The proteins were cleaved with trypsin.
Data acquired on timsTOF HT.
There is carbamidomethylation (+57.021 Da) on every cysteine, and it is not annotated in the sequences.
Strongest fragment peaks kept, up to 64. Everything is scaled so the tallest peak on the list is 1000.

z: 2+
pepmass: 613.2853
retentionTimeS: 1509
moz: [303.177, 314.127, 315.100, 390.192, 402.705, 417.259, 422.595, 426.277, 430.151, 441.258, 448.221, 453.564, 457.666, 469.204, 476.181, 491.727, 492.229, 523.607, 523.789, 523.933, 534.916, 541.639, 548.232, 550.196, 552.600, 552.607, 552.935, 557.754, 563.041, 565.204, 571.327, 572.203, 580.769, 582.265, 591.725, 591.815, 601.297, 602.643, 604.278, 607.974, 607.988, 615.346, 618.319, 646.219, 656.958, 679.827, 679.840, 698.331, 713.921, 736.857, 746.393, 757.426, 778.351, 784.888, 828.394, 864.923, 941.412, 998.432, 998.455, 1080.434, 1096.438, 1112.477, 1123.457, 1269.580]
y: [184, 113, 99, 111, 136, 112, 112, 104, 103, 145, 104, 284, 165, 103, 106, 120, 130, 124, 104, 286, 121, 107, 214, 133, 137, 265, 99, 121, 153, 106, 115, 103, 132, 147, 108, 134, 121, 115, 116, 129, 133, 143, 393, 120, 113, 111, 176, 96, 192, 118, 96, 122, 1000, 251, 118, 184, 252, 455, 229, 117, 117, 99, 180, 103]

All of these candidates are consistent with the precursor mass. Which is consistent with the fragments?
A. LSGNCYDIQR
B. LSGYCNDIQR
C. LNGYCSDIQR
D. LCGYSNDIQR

LNGYCSDIQR, labeled C. Ion types: b and y; matched: 2 for A, 2 for B, 7 for C and 3 for D.

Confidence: near certain
Fragment annotation:
y(2): 303.177
b(4): 448.221
internal CSDI: 476.181
y(9)-NH3^2: 548.232
y(5)-NH3: 601.297
precursor-H2O^2: 604.278
y(5): 618.319
y(6): 778.351
y(7): 941.412
y(8): 998.432
y(9): 1112.477